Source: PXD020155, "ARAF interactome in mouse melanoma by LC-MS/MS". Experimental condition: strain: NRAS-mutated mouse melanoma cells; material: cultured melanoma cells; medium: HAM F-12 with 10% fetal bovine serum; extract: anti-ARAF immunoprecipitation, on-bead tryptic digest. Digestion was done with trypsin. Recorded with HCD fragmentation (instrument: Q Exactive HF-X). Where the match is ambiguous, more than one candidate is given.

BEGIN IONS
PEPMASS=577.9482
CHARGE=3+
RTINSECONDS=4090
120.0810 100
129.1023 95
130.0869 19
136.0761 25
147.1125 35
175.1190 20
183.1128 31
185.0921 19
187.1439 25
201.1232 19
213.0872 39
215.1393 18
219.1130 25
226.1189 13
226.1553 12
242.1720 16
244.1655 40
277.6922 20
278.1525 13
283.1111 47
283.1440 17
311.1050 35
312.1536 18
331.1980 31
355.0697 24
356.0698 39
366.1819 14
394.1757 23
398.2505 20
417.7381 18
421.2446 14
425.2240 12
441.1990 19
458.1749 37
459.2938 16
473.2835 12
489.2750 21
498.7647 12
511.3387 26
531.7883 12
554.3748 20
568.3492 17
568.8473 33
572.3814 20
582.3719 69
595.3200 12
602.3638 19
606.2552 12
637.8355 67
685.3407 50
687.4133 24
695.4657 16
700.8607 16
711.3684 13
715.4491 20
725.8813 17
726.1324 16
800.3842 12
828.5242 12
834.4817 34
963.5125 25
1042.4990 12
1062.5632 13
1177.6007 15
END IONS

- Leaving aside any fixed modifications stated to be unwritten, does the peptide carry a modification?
  Yes, this peptide carries oxidation on M1.

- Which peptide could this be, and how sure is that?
  M(+15.99)YFPDVEFDIKSPK, probability 0.99

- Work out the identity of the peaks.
  immonium F	120.0810
y(1)-H2O	129.1023
y(1)-NH3	130.0869
immonium Y	136.0761
y(1)	147.1125
internal SP	185.0921
internal PD	213.0872
y(2)-H2O	226.1553
y(2)	244.1655
y(5)-H2O 2+	277.6922
a(2)	283.1111
b(2)	311.1050
internal PDV	312.1536
y(3)	331.1980
b(3)-CH4SO	394.1757
y(7) 2+	417.7381
internal PDVE	441.1990
b(3)	458.1749
y(4)	459.2938
y(9) 2+	531.7883
y(5)-H2O	554.3748
y(5)	572.3814
b(5)-CH4SO	606.2552
y(11) 2+	637.8355
y(6)	687.4133
y(12) 2+	711.3684
y(7)	834.4817
y(8)	963.5125
y(9)	1062.5632
y(10)	1177.6007

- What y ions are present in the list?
  y1, y2, y3, y4, y5, y6, y7, y8, y9, y10, y11 and y12.

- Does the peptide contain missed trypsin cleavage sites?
  The enzyme failed to cut after K11, giving a count of 1.

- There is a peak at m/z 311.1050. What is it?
  That's b(2) at m/z 311.1050, in other words the first 2 residues (MY), charge 1+.

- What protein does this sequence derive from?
  AHNAK nucleoprotein (Ahnak, E9Q616), residues 4868 to 4881.